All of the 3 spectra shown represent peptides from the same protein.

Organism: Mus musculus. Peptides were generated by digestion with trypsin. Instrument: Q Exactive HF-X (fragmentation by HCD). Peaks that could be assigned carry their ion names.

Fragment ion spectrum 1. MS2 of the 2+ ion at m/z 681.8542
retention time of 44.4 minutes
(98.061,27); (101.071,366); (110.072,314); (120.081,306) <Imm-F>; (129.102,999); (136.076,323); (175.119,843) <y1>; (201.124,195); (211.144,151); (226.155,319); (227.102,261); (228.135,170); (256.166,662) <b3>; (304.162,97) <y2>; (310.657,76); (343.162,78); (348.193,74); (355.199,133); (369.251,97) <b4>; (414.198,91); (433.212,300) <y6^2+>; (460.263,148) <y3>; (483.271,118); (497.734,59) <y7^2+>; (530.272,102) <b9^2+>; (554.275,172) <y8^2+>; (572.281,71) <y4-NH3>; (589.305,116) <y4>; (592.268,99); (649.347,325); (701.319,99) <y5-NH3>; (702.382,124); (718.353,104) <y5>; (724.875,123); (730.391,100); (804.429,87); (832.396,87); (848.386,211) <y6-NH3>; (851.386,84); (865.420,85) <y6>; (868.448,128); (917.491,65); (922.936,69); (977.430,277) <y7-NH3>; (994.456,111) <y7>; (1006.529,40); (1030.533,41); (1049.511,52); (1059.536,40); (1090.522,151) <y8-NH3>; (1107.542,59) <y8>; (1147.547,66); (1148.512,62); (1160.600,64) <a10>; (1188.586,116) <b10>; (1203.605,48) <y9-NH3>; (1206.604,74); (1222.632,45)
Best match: AALLEFEERER [0.99]

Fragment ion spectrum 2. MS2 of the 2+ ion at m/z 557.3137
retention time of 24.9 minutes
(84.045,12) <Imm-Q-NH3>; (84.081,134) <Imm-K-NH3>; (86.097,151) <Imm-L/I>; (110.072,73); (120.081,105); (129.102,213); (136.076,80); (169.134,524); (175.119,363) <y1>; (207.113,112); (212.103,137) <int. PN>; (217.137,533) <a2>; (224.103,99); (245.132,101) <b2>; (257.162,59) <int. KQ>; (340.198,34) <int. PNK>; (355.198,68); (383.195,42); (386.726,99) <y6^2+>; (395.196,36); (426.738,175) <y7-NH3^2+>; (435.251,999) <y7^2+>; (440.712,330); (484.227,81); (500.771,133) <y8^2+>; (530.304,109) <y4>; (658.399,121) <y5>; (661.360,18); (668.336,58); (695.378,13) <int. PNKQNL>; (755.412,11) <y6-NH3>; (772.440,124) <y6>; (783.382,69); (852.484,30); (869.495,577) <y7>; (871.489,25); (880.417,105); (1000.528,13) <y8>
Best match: LMPNKQNLR [0.99]

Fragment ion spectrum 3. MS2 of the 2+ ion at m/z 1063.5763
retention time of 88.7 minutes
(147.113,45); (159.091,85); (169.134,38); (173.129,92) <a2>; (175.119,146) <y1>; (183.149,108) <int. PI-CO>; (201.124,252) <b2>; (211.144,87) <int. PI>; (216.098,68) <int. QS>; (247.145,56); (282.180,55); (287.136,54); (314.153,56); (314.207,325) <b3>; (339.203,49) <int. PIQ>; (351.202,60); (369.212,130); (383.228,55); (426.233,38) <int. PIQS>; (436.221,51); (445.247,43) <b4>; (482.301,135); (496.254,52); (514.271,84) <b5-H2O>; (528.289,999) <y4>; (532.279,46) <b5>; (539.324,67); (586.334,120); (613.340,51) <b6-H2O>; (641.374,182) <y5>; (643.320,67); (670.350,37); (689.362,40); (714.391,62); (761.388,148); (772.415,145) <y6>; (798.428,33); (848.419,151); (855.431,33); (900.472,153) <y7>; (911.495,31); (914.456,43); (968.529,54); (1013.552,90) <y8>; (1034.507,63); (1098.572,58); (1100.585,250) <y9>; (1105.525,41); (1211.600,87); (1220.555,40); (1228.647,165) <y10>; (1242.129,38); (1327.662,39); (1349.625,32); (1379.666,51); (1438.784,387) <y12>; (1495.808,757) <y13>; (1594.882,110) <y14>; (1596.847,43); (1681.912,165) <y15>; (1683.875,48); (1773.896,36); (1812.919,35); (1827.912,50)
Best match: SLLMSVGPIQSLQMLPQQR [0.99]

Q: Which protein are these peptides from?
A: RNA-binding protein 33 (Rbm33, Q9CXK9).

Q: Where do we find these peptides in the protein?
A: AALLEFEERER (292-302), LMPNKQNLR (1142-1150), SLLMSVGPIQSLQMLPQQR (1177-1195).

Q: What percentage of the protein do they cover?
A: 3% of the sequence (39 out of 1231 residues).